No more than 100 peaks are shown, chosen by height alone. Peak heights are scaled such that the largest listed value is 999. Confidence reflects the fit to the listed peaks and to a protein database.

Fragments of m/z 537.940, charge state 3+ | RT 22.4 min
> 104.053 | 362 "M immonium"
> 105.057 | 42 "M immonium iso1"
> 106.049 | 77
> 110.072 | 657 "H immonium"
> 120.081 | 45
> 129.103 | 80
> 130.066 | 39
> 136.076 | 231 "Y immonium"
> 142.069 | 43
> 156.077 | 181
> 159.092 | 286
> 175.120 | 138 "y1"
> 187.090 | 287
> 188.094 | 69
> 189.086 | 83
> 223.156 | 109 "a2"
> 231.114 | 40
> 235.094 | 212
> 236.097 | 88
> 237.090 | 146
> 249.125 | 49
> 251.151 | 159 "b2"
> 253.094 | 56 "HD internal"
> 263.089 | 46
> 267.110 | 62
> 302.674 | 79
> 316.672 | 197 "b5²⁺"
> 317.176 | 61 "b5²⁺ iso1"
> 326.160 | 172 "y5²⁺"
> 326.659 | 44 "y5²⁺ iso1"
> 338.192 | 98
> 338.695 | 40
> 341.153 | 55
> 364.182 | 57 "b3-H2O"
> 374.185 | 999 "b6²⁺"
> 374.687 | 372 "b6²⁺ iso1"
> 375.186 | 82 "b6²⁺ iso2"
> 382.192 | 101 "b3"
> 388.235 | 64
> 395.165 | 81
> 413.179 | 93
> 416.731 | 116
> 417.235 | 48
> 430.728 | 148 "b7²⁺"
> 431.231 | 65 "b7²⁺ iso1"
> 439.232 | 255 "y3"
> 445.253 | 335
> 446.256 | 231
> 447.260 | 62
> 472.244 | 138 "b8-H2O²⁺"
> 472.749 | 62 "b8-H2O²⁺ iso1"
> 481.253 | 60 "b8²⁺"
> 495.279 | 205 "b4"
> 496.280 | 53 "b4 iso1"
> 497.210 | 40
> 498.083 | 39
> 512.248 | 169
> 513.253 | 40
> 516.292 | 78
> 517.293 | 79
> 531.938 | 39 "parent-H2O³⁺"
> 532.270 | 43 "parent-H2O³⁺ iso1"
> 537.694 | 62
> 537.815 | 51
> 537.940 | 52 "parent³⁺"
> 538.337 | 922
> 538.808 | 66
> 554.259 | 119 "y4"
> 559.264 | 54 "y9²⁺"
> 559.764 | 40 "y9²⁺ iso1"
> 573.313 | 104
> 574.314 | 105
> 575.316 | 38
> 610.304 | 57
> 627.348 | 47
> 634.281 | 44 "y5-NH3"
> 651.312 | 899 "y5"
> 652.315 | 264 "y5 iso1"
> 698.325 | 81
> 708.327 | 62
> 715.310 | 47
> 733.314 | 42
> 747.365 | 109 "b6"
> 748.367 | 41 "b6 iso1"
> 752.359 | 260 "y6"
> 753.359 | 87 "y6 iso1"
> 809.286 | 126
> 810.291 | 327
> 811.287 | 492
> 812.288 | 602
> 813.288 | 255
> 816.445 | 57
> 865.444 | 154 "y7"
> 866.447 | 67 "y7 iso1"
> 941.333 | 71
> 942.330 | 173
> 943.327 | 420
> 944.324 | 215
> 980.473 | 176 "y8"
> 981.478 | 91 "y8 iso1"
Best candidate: HLMLHDLTPDTYR
Chance of being right: 99%
Modified residues: none; Calculated monoisotopic mass: 1610.7875 Da; Explained intensity: 48%; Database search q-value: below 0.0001; Protein match: Transcriptional regulator, putative (DVU_3080, Q726M6); Protein positions: 83-95; Order not shown by the fragments: H1-L2, T11-Y12

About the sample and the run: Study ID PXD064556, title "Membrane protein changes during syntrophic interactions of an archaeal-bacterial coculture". The study covers Nitratidesulfovibrio vulgaris str. Hildenborough and Methanococcus maripaludis S2. Experimental condition: material: whole cells; medium: CCMA medium, anaerobic, 37 °C; time: stationary phase. Protein cleavage by trypsin. Instrument used: Orbitrap Exploris 480. Fragmentation used: HCD.